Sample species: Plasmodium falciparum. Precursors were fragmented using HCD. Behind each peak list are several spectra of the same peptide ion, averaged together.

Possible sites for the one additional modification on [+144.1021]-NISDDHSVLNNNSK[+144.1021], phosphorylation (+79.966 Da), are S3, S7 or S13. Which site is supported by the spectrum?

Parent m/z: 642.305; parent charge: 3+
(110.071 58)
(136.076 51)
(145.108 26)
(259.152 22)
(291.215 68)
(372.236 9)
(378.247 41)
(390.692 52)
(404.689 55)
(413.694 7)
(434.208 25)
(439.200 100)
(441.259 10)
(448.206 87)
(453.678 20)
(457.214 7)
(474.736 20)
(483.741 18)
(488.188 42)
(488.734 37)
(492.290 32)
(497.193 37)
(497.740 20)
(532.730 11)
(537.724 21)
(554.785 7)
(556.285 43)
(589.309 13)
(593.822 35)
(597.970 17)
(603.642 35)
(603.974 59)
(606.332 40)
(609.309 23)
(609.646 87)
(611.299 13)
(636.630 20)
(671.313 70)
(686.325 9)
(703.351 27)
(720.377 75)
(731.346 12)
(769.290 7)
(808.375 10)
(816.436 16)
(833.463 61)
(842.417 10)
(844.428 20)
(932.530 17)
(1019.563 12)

The evidence from b6(2+) at 453.678, b5 at 769.290 and y8 at 1019.563 fits S3 and not S7. The modification must be on S3, not on S13, to fit y2 at 378.247, y5 at 720.377 and y6 at 833.463. The modified residue is S3: [+144.1021]-NIS[+79.9663]DDHSVLNNNSK[+144.1021].

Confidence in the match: very high, 99%
Marked peaks:
| m/z | ion |
|---|---|
| 291.215 | y1 |
| 378.247 | y2 |
| 492.290 | y3 |
| 606.332 | y4 |
| 720.377 | y5 |
| 833.463 | y6 |
| 932.530 | y7 |
| 1019.563 | y8 |
| 259.152 | b1 |
| 372.236 | b2 |
| 769.290 | b5 |
| 453.678 | b6(2+) |
| 497.193 | b7(2+) |
| 589.309 | y4-NH3 |
| 703.351 | y5-NH3 |
| 816.436 | y6-NH3 |
| 441.259 | b3-H3PO4 |
| 556.285 | b4-H3PO4 |
| 671.313 | b5-H3PO4 |
| 808.375 | b6-H3PO4 |
| 404.689 | b6-H3PO4(2+) |
| 448.206 | b7-H3PO4(2+) |
| 488.188 | b7-H2O(2+) |
| 497.740 | b8-H3PO4(2+) |
| 537.724 | b8-H2O(2+) |
| 611.299 | b10-H3PO4(2+) |
| 609.646 | prec-H3PO4(3+) |
| 636.630 | prec-NH3(3+) |
| 439.200 | DHSV internal |
| 110.071 | immonium H |
| 145.108 | intact tag |